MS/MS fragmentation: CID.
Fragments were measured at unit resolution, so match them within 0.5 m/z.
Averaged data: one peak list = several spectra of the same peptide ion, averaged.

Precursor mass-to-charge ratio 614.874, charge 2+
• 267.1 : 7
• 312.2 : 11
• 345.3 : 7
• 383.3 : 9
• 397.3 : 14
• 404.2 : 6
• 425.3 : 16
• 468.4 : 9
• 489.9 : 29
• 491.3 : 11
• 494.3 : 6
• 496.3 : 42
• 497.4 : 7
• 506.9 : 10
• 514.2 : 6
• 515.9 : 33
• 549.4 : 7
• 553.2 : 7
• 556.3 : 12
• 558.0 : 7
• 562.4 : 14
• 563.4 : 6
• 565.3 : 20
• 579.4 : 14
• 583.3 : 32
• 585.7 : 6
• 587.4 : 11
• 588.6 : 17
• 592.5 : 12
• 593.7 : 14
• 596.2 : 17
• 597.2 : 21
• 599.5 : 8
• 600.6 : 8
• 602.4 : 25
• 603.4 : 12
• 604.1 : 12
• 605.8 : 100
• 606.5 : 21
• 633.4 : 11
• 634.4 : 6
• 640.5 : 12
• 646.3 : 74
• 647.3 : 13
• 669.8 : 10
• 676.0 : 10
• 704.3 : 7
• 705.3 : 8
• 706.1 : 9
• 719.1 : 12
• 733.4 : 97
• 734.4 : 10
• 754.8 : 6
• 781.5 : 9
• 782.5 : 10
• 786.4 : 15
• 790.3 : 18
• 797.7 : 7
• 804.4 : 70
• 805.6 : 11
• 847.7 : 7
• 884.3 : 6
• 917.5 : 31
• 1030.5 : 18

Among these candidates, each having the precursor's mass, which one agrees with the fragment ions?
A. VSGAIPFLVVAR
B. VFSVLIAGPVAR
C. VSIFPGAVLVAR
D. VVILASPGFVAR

The answer is D, VVILASPGFVAR. Count of matched b and y ions: 4 for A, 3 for B, 4 for C and 14 for D.

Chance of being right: 0.99
Peak labels: 312.2 b3, 345.3 y3, 397.3 a4, 425.3 b4, 468.4 a5, 496.3 b5, 497.4 b5 M+1, 515.9 y10 2+, 549.4 y5, 565.3 b6-H2O or y11 2+, 583.3 b6, 605.8 precursor-H2O 2+, 646.3 y6, 647.3 y6 M+1, 733.4 y7, 734.4 y7 M+1, 786.4 y8-H2O, 804.4 y8, 805.6 y8 M+1, 917.5 y9, 1030.5 y10